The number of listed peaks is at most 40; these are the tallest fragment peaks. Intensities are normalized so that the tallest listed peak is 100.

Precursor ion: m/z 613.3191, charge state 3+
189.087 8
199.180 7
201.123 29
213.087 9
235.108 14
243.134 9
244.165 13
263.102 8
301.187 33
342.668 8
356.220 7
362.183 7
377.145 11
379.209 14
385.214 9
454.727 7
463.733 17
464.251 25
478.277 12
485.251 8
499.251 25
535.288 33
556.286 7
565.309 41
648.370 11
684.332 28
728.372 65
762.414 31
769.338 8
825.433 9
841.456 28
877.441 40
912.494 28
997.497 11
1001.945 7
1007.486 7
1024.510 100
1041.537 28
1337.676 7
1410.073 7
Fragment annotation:
b2	189.087
int LE	243.134
b6++	342.668
y3-NH3	362.183
y3	379.209
b8-H2O++	454.727
b8++	463.733
y4	478.277
b9++	499.251
y5	565.309
b6	684.332
y6	728.372
y14++	825.433
y7	841.456
y8	912.494
b9	997.497
y9-NH3	1024.510
y9	1041.537
Leading candidate: STTKEHLEALYSVGFR (prob. 0.99)
Mods: none | Backbone bonds with an ion: 9 of 15 | Protein: Coproporphyrinogen-III oxidase (hemN, Q8KFF5) | Observed mass: 1836.935 Da | Order taken from the database: S1-T2, T3-H6, G14-R16
Likely interfering peptide: SIFDNIAYGPK, charge 2, m/z 612.82; its peaks: b2 201.123, y2 244.165, y3 301.187, y4 464.251, y5 535.288, y6 648.370, y7 762.414, y8 877.441

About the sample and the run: Material from Chlorobaculum tepidum TLS was analysed. Sample details: material: whole cell lysate; time: 20 hours post incubation. The peptides result from digestion with trypsin. MS/MS fragmentation: HCD.